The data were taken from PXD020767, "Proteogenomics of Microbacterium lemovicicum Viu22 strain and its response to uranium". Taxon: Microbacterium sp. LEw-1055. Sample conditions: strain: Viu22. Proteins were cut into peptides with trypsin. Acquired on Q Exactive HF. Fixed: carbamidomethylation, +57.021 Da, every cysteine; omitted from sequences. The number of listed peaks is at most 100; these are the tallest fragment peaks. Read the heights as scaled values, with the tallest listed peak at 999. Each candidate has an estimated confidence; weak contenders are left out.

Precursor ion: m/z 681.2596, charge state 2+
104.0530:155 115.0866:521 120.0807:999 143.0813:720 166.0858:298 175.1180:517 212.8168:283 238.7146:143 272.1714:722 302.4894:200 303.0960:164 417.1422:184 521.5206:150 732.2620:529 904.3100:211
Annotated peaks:
immonium M 104.0530
a2+ 115.0866
immonium F 120.0807
b2+ 143.0813
y1+ 166.0858
y2+ 303.0960
internal PM(+15.99)GD 417.1422
y7+ 732.2620
y9+ 904.3100
Sequence: AAAPM(+15.99)GDPSGGMDF, carrying a sodium ion in place of a proton (+21.982 Da) at an undetermined site, probability 0.35 or other, probability 0.65